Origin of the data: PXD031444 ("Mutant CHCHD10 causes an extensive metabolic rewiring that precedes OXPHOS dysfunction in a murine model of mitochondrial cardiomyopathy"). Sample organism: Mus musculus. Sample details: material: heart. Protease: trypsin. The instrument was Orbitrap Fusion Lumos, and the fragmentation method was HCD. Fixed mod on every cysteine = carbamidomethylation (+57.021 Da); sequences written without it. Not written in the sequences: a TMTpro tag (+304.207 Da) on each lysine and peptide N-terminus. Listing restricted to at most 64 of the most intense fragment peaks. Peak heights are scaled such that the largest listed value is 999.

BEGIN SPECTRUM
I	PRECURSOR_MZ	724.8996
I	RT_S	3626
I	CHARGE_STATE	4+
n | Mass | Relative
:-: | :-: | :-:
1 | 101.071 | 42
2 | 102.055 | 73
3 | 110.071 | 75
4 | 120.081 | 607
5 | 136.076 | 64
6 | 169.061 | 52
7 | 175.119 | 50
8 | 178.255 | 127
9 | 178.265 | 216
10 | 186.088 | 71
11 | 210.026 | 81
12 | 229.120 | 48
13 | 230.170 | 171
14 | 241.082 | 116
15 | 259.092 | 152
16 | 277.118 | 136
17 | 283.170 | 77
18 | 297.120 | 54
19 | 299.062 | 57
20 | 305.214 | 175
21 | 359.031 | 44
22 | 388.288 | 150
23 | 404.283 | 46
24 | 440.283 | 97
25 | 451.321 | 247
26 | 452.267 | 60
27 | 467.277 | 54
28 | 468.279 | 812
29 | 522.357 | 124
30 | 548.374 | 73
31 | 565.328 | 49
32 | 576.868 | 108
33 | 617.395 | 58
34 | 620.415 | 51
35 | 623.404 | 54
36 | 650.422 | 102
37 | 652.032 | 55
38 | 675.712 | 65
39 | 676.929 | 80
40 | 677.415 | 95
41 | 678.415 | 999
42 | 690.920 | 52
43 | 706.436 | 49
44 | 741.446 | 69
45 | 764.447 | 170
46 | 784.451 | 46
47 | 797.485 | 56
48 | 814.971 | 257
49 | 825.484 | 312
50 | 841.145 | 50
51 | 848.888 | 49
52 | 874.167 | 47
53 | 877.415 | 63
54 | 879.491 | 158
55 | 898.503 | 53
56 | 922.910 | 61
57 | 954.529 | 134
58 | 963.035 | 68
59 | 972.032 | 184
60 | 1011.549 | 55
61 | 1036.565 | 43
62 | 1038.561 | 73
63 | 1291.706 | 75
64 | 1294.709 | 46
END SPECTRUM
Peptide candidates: {"YPLFEGQETGKKETVEE": "confident"}
PTMs: only the fixed ones; Matched intensity: 63%; Cleavages seen: 12 of 16; From protein: Glycine--tRNA ligase (Gars1, Q9CZD3); Protein's organism: Mus musculus; Neutral mass: 2895.569 Da
Fragment annotation:
y(6)	1038.561
y(8)++	764.447
y(9)++	814.971
y(10)++	879.491
y(12)++	972.032
y(13)++	1036.565
b(1)	468.279
b(2)	565.328
b(3)	678.415
b(4)	825.484
b(5)	954.529
b(6)	1011.549
b(14)+++	841.145
b(15)+++	874.167
y(2)-H2O	259.092
y(12)-H2O++	963.035
a(1)	440.283
a(3)	650.422
a(4)	797.485
internal-GQ	186.088
internal-VE	229.120
internal-FE	277.118
Q immonium	101.071
E immonium	102.055
F immonium	120.081
Y immonium	136.076
whole tag	305.214